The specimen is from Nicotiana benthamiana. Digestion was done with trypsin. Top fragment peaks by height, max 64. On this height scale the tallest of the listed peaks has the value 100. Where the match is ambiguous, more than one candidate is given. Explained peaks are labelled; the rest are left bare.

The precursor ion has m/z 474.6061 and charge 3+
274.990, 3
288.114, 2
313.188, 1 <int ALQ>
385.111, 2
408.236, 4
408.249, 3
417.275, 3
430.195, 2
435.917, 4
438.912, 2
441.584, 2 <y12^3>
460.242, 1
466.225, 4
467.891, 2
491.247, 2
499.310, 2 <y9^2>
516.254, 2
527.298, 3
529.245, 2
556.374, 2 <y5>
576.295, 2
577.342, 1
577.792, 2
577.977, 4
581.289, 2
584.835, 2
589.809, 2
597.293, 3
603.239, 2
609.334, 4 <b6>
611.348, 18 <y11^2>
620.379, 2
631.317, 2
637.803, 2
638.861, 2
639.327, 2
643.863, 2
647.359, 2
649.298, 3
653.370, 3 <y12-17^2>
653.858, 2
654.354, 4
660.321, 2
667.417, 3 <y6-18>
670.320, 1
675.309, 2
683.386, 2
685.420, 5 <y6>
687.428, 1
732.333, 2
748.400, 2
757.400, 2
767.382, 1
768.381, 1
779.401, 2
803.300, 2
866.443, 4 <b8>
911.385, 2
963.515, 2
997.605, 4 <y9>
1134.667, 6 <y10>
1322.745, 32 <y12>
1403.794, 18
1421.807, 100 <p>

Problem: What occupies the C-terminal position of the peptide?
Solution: Lysine, written K.

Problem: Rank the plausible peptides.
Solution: VTSHALQELKPAK (prob. 0.99)